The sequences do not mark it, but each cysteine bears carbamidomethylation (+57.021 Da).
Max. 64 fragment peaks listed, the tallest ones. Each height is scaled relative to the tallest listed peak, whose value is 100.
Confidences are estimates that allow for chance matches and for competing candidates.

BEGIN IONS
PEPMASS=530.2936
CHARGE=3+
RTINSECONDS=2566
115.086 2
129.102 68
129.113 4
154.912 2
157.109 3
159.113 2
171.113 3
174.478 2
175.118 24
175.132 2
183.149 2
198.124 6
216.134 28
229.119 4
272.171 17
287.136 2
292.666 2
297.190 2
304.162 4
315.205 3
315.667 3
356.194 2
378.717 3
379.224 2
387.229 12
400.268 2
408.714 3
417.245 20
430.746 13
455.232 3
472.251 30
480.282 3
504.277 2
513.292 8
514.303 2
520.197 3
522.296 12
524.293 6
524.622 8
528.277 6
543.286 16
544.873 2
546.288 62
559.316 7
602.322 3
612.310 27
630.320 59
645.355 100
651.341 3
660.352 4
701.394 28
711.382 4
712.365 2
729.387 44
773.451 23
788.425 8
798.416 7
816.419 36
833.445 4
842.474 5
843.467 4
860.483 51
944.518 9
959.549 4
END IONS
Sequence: RLSDASVSKVEIER
Est. probability: 0.99
Alternatives: none
Intensity explained: 84%
Bonds covered: 10 of 13
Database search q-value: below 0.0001
Observed mass: 1587.859 Da
Residues whose order the peaks leave open: R1-D4
Fragment ions: {"a1": 129.11, "y1-H2O": 157.11, "y1": 175.12, "int SK-H2O": 198.12, "int SK": 216.13, "int VE": 229.12, "y2-NH3": 287.14, "int VSK-H2O": 297.19, "y2": 304.16, "int VSK": 315.21, "b6++": 315.67, "b7-H2O++": 356.19, "y6-NH3++": 378.72, "y6++": 387.23, "b8++": 408.71, "y3": 417.25, "y7++": 430.75, "b4": 472.25, "y8++": 480.28, "b10-H2O++": 513.29, "b10++": 522.30, "parent-H2O+++": 524.29, "parent-NH3+++": 524.62, "y4-H2O": 528.28, "b5": 543.29, "y4": 546.29, "y10++": 559.32, "a6": 602.32, "b6-H2O": 612.31, "b6": 630.32, "y5": 645.36, "y12-H2O++": 651.34, "a7": 701.39, "b7-H2O": 711.38, "b7-NH3": 712.37, "b7": 729.39, "y6": 773.45, "a8": 788.43, "b8-H2O": 798.42, "b8": 816.42, "y7-H2O": 842.47, "y7": 860.48, "b9": 944.52, "y8": 959.55}

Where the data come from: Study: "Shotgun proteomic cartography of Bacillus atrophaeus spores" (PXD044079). The biological source of the sample is Bacillus atrophaeus ATCC 9372. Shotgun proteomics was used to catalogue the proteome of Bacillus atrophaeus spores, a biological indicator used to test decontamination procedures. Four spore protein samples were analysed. Conditions of this sample: strain: ATCC 9372; material: spores; extract: SDS-PAGE single band, trypsin digest. Proteolysis: trypsin. The mass spectrometer was Q Exactive HF.